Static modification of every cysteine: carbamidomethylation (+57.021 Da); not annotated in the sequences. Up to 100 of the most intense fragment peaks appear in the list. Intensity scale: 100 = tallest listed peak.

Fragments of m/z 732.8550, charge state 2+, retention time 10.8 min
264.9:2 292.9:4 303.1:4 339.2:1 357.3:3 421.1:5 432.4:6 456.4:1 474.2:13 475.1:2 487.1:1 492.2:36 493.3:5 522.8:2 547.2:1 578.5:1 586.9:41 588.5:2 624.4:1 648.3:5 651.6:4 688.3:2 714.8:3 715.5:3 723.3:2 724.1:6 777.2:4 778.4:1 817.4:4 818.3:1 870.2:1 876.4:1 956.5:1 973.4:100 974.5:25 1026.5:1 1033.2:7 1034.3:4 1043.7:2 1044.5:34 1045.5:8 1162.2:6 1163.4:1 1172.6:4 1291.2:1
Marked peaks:
mz,ion
303.1,y2
648.3,y5
777.2,y6
973.4,y8
1044.5,y9
522.8,y9^2
1172.6,y10
586.9,y10^2
292.9,b2
421.1,b3
492.2,b4
688.3,b6
817.4,b7
1033.2,b9
1162.2,b10
474.2,b4-H2O
493.3,b4 13C
778.4,y6 13C
818.3,b7 13C
974.5,y8 13C
1034.3,b9 13C
1045.5,y9 13C
1163.4,b10 13C
Peptide candidates:
1. YEKAPVETDEQR - 99%
Error: +4.2 ppm | Share of listed intensity explained: 87% | Bonds covered: 7 of 11 | Protein: Tetratricopeptide TPR_2 repeat protein (Amuc_0544, B2UP12) | Species: Akkermansia muciniphila | Measured neutral mass: 1463.695 Da | Order not fixed by the main ion series: Y1-E2, P5-V6, T8-D9, Q11-R12

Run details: organism=Akkermansia muciniphila ATCC BAA-835. The study asks whether Akkermansia muciniphila can grow on human milk and degrade human milk oligosaccharides using its mucin-degrading enzymes. Label-free proteomics compared cells grown in basal medium with purified mucin (15 h) against cells grown with 10% human milk (48 h), with 4 biological replicates each and each gel lane cut into three slices. Experimental condition: strain: Muc T (ATCC BAA-835); material: cells; genotype: wild type; medium: basal medium with 0.5% purified mucin; time: 15 h. Digestion of the proteins employed trypsin. Peptides were fragmented with CID and the spectra were recorded on LTQ Orbitrap. MS2 resolution: low (0.5 m/z tolerance).